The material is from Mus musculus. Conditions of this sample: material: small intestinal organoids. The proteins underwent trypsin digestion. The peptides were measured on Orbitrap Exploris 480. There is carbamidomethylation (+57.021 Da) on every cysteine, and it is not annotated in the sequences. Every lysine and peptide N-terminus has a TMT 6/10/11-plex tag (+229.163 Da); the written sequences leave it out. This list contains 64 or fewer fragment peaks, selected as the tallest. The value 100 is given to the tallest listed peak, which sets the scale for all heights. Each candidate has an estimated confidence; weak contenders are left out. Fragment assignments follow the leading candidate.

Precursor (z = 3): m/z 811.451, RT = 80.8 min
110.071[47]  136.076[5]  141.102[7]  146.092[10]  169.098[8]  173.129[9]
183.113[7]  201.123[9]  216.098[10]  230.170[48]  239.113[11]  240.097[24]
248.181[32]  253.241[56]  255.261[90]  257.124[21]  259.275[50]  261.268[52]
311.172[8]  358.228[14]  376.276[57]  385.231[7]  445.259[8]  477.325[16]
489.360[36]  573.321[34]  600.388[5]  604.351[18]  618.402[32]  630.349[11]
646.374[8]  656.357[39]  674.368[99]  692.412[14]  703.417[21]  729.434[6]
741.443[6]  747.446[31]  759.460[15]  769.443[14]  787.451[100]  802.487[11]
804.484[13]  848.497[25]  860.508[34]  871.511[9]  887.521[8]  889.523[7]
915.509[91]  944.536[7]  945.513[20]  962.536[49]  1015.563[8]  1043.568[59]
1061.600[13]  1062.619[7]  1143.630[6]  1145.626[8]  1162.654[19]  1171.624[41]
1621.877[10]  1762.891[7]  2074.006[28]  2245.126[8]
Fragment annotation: 173.129 int VT-28, 183.113 int VT-18, 201.123 int VT, 216.098 int SQ, 230.170 cleaved tag, 257.124 int QQ, 358.228 b1, 376.276 y1, 445.259 b2, 489.360 y2, 573.321 b3, 600.388 y3-18, 618.402 y3, 646.374 a4, 656.357 b4-18, 674.368 b4, 729.434 y4-18, 747.446 y4, 759.460 a5, 769.443 b5-18, 787.451 b5, 848.497 y5, 915.509 b6, 945.513 y6-17, 962.536 y6, 1043.568 b7, 1061.600 y7, 1143.630 a8, 1145.626 y8-17, 1162.654 y8, 1171.624 b8
Best hit: QSQTLQQQVTVNTEELK, probability 99%
Modifications: only the fixed ones
Formula: C98[13C]8H180N26[15N]2O36
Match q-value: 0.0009
Taxon: Mus musculus
Order taken from the database: none